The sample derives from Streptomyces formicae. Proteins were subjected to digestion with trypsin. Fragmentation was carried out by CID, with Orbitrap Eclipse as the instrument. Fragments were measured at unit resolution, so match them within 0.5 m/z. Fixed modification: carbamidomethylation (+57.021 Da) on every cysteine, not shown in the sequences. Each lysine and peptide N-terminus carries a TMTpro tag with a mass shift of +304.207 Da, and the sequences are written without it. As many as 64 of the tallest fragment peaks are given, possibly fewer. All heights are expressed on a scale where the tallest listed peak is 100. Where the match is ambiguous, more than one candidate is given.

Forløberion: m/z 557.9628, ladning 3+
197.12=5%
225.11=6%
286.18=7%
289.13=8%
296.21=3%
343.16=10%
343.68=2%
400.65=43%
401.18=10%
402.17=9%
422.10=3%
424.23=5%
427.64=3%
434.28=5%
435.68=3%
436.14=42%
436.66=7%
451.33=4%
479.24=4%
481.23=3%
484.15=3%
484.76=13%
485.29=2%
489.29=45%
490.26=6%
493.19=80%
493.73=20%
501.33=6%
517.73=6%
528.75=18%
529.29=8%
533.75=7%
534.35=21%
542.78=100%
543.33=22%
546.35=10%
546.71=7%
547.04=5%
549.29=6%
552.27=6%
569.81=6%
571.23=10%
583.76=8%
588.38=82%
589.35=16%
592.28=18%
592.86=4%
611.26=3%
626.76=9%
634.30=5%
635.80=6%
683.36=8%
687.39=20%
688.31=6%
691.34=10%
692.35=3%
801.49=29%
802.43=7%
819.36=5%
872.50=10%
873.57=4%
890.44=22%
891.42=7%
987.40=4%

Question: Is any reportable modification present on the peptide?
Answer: No modifications to list.

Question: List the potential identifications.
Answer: EHNDANVVSIGGR
Chance of being right: 99%

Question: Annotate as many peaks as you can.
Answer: y3 289.13 | b3 2+ 343.16 | b4 2+ 400.65 | b1 434.28 | b5 2+ 436.14 | y5 489.29 | y5 isotope 490.26 | b6 2+ 493.19 | b7 2+ 542.78 | a2 543.33 | b2 571.23 | y6 588.38 | y6 isotope 589.35 | b8 2+ 592.28 | b9-H2O 2+ 626.76 | b9 2+ 635.80 | b10-H2O 2+ 683.36 | y7 687.39 | y7 isotope 688.31 | y8 801.49 | y8 isotope 802.43 | y9 872.50 | y9 isotope 873.57